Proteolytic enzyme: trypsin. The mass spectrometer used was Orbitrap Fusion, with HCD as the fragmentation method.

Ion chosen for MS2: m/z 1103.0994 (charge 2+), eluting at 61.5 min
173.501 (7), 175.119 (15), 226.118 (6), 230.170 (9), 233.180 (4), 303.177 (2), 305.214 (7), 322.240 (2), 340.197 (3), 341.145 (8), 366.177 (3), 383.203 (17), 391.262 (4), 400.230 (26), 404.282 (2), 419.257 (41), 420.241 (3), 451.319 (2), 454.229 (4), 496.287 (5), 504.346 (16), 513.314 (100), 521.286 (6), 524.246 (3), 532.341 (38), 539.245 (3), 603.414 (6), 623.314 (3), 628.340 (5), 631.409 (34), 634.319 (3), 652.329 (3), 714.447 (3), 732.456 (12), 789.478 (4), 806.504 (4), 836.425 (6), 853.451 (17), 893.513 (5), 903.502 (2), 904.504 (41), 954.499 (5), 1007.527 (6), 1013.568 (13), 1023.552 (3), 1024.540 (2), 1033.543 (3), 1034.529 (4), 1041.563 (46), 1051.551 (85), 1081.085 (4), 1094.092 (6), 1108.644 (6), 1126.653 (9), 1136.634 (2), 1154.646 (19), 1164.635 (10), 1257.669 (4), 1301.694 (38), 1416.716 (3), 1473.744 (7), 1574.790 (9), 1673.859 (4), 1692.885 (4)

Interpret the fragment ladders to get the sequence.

The neutral mass calculated from the precursor m/z 1103.0994 and charge 2+ is 2204.184 Da.

y ions: C-terminus first, starting mass water plus a proton (19.018):
y1 175.119: +156.101 = R
y2 303.177: +128.058 = Q
y3 400.230: +97.053 = P
y4 513.314: +113.084 = L/I
y5 628.340: +115.026 = D
y7 853.451: +225.111 = maybe P + Q; order not shown
y8 954.499: +101.048 = T
y9 1051.551: +97.052 = P
y10 1164.635: +113.084 = L/I
y11 1301.694: +137.059 = H
y12 1416.716: +115.022 = D
y13 1473.744: +57.028 = G
y14 1574.790: +101.046 = T
y15 1673.859: +99.069 = V
Remainder from the last y ion to MH+: 531.33 = maybe A + R, or L/I + N, or Q + V, after taking off the terminal +304.21; order not shown

b ladder as read from the N-terminus, with a proton (1.007) as the base:
b1 419.257: +418.250 = N with the terminal +304.21
b2 532.341: +113.084 = L/I
b3 631.409: +99.068 = V
b4 732.456: +101.047 = T
b5 789.478: +57.022 = G
b6 904.504: +115.026 = D
b7 1041.563: +137.059 = H
b8 1154.646: +113.083 = L/I
b(n) 1692.885: +538.239 = an open gap

Result: [+304.2071]-NLVTGDHLPT[225.111 Da]DLPQR, incomplete where a mass is shown. I and L are not distinguished.

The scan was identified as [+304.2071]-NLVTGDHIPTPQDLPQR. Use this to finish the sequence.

Gap 225.111 -> PQ (225.111)
Calculated mass 2204.187 Da; observed 2204.184 Da.

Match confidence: 0.99
Peak assignments: {"y(1)": 175.119, "int. PQ": 226.118, "y(2)": 303.177, "intact tag": 305.214, "int. PQD": 341.145, "int. DHI": 366.177, "y(3)-NH3": 383.203, "a(1)": 391.262, "y(3)": 400.230, "b(1)": 419.257, "int. PQDL": 454.229, "y(4)-NH3": 496.287, "a(2)": 504.346, "y(4)": 513.314, "b(2)": 532.341, "int. PTPQD": 539.245, "a(3)": 603.414, "y(5)": 628.340, "b(3)": 631.409, "int. PTPQDL": 652.329, "b(4)-H2O": 714.447, "b(4)": 732.456, "b(5)": 789.478, "y(7)-NH3": 836.425, "y(7)": 853.451, "b(6)": 904.504, "y(8)": 954.499, "b(16)-NH3++": 1007.527, "a(7)": 1013.568, "b(7)-H2O": 1023.552, "b(7)-NH3": 1024.540, "y(9)-H2O": 1033.543, "y(9)-NH3": 1034.529, "b(7)": 1041.563, "y(9)": 1051.551, "precursor-H2O++": 1094.092, "a(8)": 1126.653, "b(8)-H2O": 1136.634, "b(8)": 1154.646, "y(10)": 1164.635, "y(11)": 1301.694, "y(12)": 1416.716, "y(13)": 1473.744, "y(14)": 1574.790, "y(15)": 1673.859, "b(13)": 1692.885}